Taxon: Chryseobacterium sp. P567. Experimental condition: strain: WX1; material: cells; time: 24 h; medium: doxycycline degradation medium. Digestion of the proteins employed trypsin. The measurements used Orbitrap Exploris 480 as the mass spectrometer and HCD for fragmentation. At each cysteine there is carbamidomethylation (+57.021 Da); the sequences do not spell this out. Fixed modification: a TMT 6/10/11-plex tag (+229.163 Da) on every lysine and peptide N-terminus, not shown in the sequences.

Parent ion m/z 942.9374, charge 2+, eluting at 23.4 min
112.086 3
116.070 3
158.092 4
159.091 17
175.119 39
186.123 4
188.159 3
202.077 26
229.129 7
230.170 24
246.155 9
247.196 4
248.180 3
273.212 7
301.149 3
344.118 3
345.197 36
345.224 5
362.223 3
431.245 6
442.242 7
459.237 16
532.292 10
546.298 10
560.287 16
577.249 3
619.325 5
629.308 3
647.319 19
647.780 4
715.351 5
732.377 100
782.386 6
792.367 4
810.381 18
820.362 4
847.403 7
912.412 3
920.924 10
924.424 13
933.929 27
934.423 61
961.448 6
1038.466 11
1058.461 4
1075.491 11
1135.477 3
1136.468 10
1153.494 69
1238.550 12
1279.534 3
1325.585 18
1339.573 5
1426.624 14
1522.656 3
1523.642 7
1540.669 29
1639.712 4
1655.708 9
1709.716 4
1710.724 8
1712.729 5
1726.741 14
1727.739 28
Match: DNTSYNNDWSNVAR
Certainty: confident, 99%
Mods: only the fixed ones; Molecular formula: C76[13C]4H118N23[15N]O29; Theoretical neutral mass: 1883.8601 Da; Share of listed intensity explained: 76%; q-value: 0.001; Protein match: DUF2235 domain-containing protein (EU348_04370, A0A411DJB8); Residues: 56-69; Precursor neutral mass: 1883.860 Da; Order taken from the database: S10-N11
Interpreted peaks:
112.086 3 "imm(R-NH3)"
116.070 3 "none"
158.092 4 "y1-NH3"
159.091 17 "imm(W)"
175.119 39 "y1"
186.123 4 "none"
188.159 3 "none"
202.077 26 "none"
229.129 7 "y2-NH3"
230.170 24 "cleaved tag"
246.155 9 "y2"
247.196 4 "none"
248.180 3 "none"
273.212 7 "none"
301.149 3 "int SNV"
344.118 3 "int NND"
345.197 36 "b1"
345.224 5 "y3"
362.223 3 "none"
431.245 6 "a2"
442.242 7 "y4-NH3"
459.237 16 "b2"
532.292 10 "a3"
546.298 10 "y5"
560.287 16 "b3"
577.249 3 "none"
619.325 5 "a4"
629.308 3 "b4-H2O"
647.319 19 "b4"
647.780 4 "none"
715.351 5 "y6-NH3"
732.377 100 "y6"
782.386 6 "a5"
792.367 4 "b5-H2O"
810.381 18 "b5"
820.362 4 "none"
847.403 7 "y7"
912.412 3 "none"
920.924 10 "none"
924.424 13 "b6"
933.929 27 "precursor-H2O++"
934.423 61 "precursor-NH3++"
961.448 6 "y8"
1038.466 11 "b7"
1058.461 4 "y9-NH3"
1075.491 11 "y9"
1135.477 3 "b8-H2O"
1136.468 10 "b8-NH3"
1153.494 69 "b8"
1238.550 12 "y10"
1279.534 3 "none"
1325.585 18 "y11"
1339.573 5 "b9"
1426.624 14 "none"
1522.656 3 "none"
1523.642 7 "none"
1540.669 29 "none"
1639.712 4 "b12"
1655.708 9 "none"
1709.716 4 "none"
1710.724 8 "none"
1712.729 5 "none"
1726.741 14 "none"
1727.739 28 "none"